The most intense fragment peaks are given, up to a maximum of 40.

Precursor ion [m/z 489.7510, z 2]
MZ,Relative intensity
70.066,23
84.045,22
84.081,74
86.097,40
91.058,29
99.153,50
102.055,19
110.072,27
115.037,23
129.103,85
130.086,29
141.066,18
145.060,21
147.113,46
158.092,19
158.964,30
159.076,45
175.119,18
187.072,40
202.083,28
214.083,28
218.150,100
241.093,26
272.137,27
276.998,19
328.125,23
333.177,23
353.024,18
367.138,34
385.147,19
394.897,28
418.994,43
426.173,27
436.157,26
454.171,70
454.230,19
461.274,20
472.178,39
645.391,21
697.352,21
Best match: GEM(+15.99)ALKDAK
Chance of being right: 0.99
Modifications: oxidation on M3; Error: +2.3 ppm; Order not fixed by the main ion series: G1-E2, A4-L5
What each peak is:
y2: 218.150
y1-18: 129.103
immonium K-17: 84.081
y1: 147.113
a2: 159.076
immonium L/I: 86.097
b2: 187.072
y1-17: 130.086
y3: 333.177
immonium E-18: 84.045
y6: 645.391
b7-64: 697.352
y4: 461.274
b5-64: 454.230
immonium E: 102.055

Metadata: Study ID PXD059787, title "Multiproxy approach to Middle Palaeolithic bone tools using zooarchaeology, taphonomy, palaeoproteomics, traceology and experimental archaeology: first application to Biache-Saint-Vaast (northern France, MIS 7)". The digest was prepared with trypsin. Ion dissociation was performed by HCD.